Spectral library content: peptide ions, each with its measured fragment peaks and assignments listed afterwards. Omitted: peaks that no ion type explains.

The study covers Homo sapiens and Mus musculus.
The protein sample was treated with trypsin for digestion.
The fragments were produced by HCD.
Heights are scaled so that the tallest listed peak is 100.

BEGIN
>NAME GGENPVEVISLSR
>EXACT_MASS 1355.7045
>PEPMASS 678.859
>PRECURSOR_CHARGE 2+
|Ion m/z|Rel. Int.|Annotation|
|---:|---:|---:|
|102.055|27|immonium E|
|115.050|24|b2|
|169.133|41|PV-CO internal|
|173.129|7|IS-CO internal|
|175.119|19|y1|
|187.071|11|GE internal|
|197.128|27|PV internal|
|201.123|9|IS internal|
|216.098|13|a3|
|226.082|23|b3-H2O|
|244.093|36|b3|
|262.151|11|y2|
|301.113|7|GEN internal|
|326.171|23|PVE internal|
|358.135|13|b4|
|375.234|7|y3|
|425.239|12|PVEV internal|
|438.162|13|b5-NH3|
|462.267|39|y4|
|500.297|12|y9^2|
|537.230|12|b6-NH3|
|575.351|45|y5|
|674.419|53|y6|
|785.456|10|y7-H2O|
|803.461|83|y7|
|902.531|29|y8|
|999.583|100|y9|
END
Confidence: 99%

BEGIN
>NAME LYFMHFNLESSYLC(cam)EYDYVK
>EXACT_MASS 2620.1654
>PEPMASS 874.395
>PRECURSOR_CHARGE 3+
|Ion m/z|Rel. Int.|Annotation|
|---:|---:|---:|
|102.055|13|immonium E|
|104.053|10|immonium M|
|110.072|21|immonium H|
|120.081|46|immonium F|
|129.102|33|y1-H2O|
|130.086|13|y1-NH3|
|133.043|6|immonium C(cam)|
|136.076|100|immonium Y|
|147.113|18|y1|
|215.139|12|LE-CO internal|
|228.134|6|NL internal|
|243.134|6|LE internal|
|246.181|6|y2|
|249.160|18|a2|
|251.103|7|SY internal|
|263.139|46|YV internal|
|277.155|8|b2|
|290.080|8|C(cam)E internal|
|409.243|8|y3|
|524.273|5|y4|
|568.171|10|C(cam)EYD internal|
|687.337|9|y5|
|816.371|7|y6|
|953.430|9|b7|
|976.403|18|y7|
|1066.528|7|b8|
|1089.495|12|y8|
END
Confidence: 99%

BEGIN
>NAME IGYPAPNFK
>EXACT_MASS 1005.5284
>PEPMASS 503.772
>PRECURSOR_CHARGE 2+
|Ion m/z|Rel. Int.|Annotation|
|---:|---:|---:|
|120.081|21|immonium F|
|129.102|12|y1-H2O|
|130.086|3|y1-NH3|
|136.076|100|immonium Y|
|141.102|5|PA-CO internal|
|143.118|3|a2|
|147.113|5|y1|
|169.097|6|PA internal|
|171.113|8|b2|
|212.103|7|PN internal|
|294.181|6|y2|
|334.177|2|b3|
|337.187|14|y6^2|
|359.171|7|PNF internal|
|380.190|2|PAPN internal|
|391.198|2|y3-NH3|
|408.224|3|y3|
|418.718|2|y7^2|
|487.264|2|y4-H2O|
|488.250|4|y4-NH3|
|527.263|3|PAPNF internal|
|576.314|8|y5|
|673.366|34|y6|
|836.429|2|y7|
|893.451|8|y8|
END
Confidence: 99%

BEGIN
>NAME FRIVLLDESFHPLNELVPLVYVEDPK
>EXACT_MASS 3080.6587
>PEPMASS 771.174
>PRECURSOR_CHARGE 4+
|Ion m/z|Rel. Int.|Annotation|
|---:|---:|---:|
|102.055|10|immonium E|
|110.072|21|immonium H|
|120.081|22|immonium F|
|129.102|15|y1-H2O|
|130.086|5|y1-NH3|
|136.076|23|immonium Y|
|147.113|11|y1|
|183.149|44|PL-CO internal|
|211.144|49|PL internal|
|226.155|11|y2-H2O|
|235.144|8|VY-CO internal|
|244.094|5|NE internal|
|244.166|100|y2|
|263.139|11|VY internal|
|310.212|27|LVP internal|
|325.187|7|PLN internal|
|344.146|4|VED internal|
|357.176|5|LNE internal|
|359.194|7|y3|
|454.229|21|PLNE internal|
|473.276|13|PLVY internal|
|488.232|7|y4|
|507.208|8|YVED internal|
|530.290|30|y9^2|
|567.316|9|PLNEL internal|
|572.347|8|PLVYV internal|
|587.303|14|y5|
|629.416|6|b5|
|666.384|5|PLNELV internal|
|679.366|16|b11^2|
|742.500|4|b6|
|750.365|33|y6|
|784.434|15|b13^2|
|841.456|27|b14^2|
|849.435|35|y7|
|857.528|11|b7|
|905.978|98|b15^2|
|962.520|65|y8|
|1012.055|26|b17^2|
|1059.573|64|y9|
|1220.672|11|b10|
|1329.725|4|a11|
|1357.726|33|b11|
END
Confidence: 99%

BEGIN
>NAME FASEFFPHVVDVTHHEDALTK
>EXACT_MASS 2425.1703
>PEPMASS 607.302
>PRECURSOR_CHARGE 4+
|Ion m/z|Rel. Int.|Annotation|
|---:|---:|---:|
|102.055|5|immonium E|
|110.072|17|immonium H|
|120.081|100|immonium F|
|129.102|14|y1-H2O|
|130.086|6|y1-NH3|
|147.113|10|y1|
|187.144|10|LT-CO internal|
|189.087|4|SE-CO internal|
|191.118|25|a2|
|201.123|4|VT internal|
|215.139|4|LT internal|
|217.082|12|SE internal|
|219.113|13|b2|
|235.119|12|PH internal|
|248.160|6|y2|
|249.124|4|EF-CO internal|
|277.118|5|EF internal|
|364.150|9|SEF internal|
|407.207|4|y7^2|
|432.282|3|y4|
|534.273|5|y14^3|
|548.279|3|PHVVD internal|
|566.625|6|y15^3|
|575.794|3|y10^2|
|676.348|3|y6|
|682.843|3|y12^2|
|683.338|4|y12^2+i|
|732.380|4|y13^2|
|800.905|4|y14^2|
|813.409|5|y7|
|849.433|12|y15^2|
END
Confidence: 99%